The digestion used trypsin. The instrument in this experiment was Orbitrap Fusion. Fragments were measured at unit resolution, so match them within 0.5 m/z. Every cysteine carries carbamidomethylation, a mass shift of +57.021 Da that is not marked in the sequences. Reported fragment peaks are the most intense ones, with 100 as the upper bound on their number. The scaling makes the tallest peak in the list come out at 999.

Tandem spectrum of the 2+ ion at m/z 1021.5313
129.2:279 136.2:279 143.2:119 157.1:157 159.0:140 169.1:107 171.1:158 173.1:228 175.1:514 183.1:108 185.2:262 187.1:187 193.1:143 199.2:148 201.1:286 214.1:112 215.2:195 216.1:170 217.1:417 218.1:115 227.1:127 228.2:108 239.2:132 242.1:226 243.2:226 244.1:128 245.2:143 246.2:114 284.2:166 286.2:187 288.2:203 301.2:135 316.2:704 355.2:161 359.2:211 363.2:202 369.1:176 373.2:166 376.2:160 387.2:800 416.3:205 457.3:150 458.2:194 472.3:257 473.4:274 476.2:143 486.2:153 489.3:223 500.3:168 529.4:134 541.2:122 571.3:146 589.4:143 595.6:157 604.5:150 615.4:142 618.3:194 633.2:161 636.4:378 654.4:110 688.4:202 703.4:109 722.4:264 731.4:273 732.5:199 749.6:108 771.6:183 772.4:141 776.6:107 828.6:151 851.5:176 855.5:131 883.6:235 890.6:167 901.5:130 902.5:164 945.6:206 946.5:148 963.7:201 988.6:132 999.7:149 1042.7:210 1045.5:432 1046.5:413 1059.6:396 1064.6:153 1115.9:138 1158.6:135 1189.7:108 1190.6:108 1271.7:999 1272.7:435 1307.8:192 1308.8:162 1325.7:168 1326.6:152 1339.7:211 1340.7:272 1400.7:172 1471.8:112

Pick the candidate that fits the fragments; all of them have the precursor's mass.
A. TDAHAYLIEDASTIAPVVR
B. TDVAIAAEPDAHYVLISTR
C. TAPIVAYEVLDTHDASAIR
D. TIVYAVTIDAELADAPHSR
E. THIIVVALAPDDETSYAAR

It's B: TDVAIAAEPDAHYVLISTR.

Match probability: 99%
Annotated peaks: y1+ (175.1), y3+ (363.2), y4+ (476.2), y5+ (589.4), y6+ (688.4), y7+ (851.5), y8+ (988.6), y9+ (1059.6), y11+ (1271.7), y11++ (636.4), y12+ (1400.7), y13+ (1471.8), y15++ (828.6), b2+ (217.1), b3+ (316.2), b4+ (387.2), b5+ (500.3), b6+ (571.3), b2-H2O+ (199.2), b4-H2O+ (369.1), a3+ (288.2), a4+ (359.2), a5+ (472.3), imm. Y (136.2), y11+ 13C (1272.7)